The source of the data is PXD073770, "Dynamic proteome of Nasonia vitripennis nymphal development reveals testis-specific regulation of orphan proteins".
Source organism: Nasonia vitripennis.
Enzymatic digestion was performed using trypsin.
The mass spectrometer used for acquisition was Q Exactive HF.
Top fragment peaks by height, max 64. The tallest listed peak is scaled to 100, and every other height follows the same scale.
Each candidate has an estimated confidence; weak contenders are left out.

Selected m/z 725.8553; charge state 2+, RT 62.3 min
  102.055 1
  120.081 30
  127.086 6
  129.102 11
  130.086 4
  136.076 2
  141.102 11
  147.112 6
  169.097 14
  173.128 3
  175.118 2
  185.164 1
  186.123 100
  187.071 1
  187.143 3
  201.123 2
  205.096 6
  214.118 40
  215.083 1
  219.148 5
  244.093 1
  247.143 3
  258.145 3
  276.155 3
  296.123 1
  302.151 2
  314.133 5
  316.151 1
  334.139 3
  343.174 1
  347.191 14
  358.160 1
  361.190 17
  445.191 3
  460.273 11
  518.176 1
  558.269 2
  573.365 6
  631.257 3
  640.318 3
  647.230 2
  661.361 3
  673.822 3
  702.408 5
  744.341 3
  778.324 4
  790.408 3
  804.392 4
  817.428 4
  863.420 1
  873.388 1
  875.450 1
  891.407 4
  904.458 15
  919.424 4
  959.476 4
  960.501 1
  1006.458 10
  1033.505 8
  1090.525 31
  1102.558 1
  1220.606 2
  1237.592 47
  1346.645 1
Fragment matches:
- y1 +K, 147.112
- y2 +E, 276.155
- y3 +A, 347.191
- y4 +I, 460.273
- y5 +L, 573.365
- y6 +E, 702.408
- y7 +D, 817.428
- y8 +S, 904.458
- y9 +E, 1033.505
- y10 +G, 1090.525
- y11 +F, 1237.592
- b2 +NV, 214.118
- b3 +F, 361.190
- y1-H2O, 129.102
- y1-NH3, 130.086
- y2-H2O, 258.145
- b3-H2O, 343.174
- a2, 186.123
- int(GE), 187.071
- int(FG), 205.096
- int(VF-CO), 219.148
- int(VF), 247.143
- int(FGE), 334.139
- int(DEL), 358.160
- int(SDEL), 445.191
- Imm-E, 102.055
- Imm-F, 120.081
Top hit: NVFGESDELIAEK (confident, 99%)
Mods: none
Monoisotopic mass: 1449.6987 Da
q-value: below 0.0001
Protein: Triosephosphate isomerase (100114064, A0A7M7IUE0)
Species: Nasonia vitripennis
Observed mass: 1449.696 Da
Order taken from the database: N1-V2